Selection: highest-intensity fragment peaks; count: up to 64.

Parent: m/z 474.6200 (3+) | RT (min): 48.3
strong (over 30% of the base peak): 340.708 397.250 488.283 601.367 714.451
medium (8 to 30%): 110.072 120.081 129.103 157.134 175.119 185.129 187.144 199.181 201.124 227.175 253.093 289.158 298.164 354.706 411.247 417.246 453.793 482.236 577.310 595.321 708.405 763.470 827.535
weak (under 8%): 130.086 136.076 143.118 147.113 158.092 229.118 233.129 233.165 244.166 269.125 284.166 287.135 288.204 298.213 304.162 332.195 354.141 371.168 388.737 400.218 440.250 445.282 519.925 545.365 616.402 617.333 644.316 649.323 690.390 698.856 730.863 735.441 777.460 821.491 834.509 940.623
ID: HDTKLLILALER
Confidence: 99%
Chemical formula: C64H112N18O18; Share of listed intensity explained: 63%; Protein match: Pre-mRNA-processing-splicing factor 8 (PRPF8, Q6P2Q9); Position in protein: 834-845; Organism: Homo sapiens; Measured neutral mass: 1420.838 Da; Residues the ladder does not order: H1-D2
Assigned peaks: [(110.072, "Imm-H"), (157.134, "int(LA-CO)"), (158.092, "y1-NH3"), (175.119, "y1"), (185.129, "int(LA)"), (199.181, "int(LL-CO)"), (227.175, "int(LL)"), (253.093, "b2"), (287.135, "y2-NH3"), (289.158, "b5-H2O++"), (298.164, "b5++"), (298.213, "int(ILA)"), (304.162, "y2"), (354.141, "b3"), (354.706, "b6++"), (400.218, "y3-NH3"), (411.247, "b7++"), (417.246, "y3"), (482.236, "b4"), (488.283, "y4"), (577.310, "b5-H2O"), (595.321, "b5"), (601.367, "y5"), (690.390, "b6-H2O"), (708.405, "b6"), (714.451, "y6"), (821.491, "b7"), (827.535, "y7"), (940.623, "y8")]

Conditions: The specimen is from Homo sapiens. Digestion protease: trypsin. The experiment used HCD for fragmentation.